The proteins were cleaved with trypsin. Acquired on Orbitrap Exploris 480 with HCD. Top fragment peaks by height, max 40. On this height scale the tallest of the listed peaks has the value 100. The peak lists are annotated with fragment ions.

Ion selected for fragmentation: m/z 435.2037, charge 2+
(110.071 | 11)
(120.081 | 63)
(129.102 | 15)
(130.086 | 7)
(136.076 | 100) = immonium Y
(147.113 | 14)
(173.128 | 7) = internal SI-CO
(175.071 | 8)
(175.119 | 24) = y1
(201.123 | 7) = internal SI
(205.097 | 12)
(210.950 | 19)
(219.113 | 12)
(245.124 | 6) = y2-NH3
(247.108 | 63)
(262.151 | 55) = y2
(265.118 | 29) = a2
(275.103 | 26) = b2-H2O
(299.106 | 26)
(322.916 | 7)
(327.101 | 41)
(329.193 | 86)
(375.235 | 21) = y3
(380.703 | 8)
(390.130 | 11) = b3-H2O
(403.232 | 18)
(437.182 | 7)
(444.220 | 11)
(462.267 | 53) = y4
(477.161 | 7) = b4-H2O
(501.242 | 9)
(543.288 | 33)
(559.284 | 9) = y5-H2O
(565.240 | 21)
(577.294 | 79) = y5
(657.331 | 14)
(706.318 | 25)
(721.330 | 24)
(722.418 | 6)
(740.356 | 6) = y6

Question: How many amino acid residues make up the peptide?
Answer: Number of residues: 7.

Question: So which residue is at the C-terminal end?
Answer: Residue: arginine (R).

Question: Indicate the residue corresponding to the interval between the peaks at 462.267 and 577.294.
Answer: Observed 115.027, residue mass 115.027, matched to aspartate (D).

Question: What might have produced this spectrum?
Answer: EYDSISR [near certain]

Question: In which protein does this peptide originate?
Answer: Alpha-soluble NSF attachment protein (NAPA, P54920), residues 265 to 271.

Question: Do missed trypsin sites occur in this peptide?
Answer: No missed sites.

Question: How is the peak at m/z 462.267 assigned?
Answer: Peak m/z 462.267 -> y4: the last 4 residues (SISR), charge 1+.